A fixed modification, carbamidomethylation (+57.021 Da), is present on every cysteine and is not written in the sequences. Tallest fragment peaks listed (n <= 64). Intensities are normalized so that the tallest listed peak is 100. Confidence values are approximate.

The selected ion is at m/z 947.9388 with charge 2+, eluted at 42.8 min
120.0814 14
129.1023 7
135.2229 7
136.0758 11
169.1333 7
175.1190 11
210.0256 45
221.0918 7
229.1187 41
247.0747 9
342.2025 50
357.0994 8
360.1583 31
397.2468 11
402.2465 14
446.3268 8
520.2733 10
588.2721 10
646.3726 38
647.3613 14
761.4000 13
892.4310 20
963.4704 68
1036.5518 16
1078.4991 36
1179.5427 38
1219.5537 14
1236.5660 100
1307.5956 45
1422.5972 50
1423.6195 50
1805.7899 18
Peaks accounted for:
y1 175.1190
y3 402.2465
y5 646.3726
y6 761.4000
y7 892.4310
y8 963.4704
y9 1078.4991
y10 1179.5427
y11 1236.5660
y12 1307.5956
b2 229.1187
b3 342.2025
b5 588.2721
y11-NH3 1219.5537
internal MD 247.0747
internal DLM 360.1583
Suggested sequence: IDLMDAGTDAMDMLLNR (prob. 0.99)
Mass error: -0.2 ppm | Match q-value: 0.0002 | Protein: Dynamin domain containing protein (ACA1_296890, L8HLM2) | Protein positions: 696-712 | Precursor neutral mass: 1893.863 Da

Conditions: The sample derives from Acanthamoeba castellanii str. Neff. The sample: strain: Neff; material: purified mature cyst walls. The protease used was trypsin.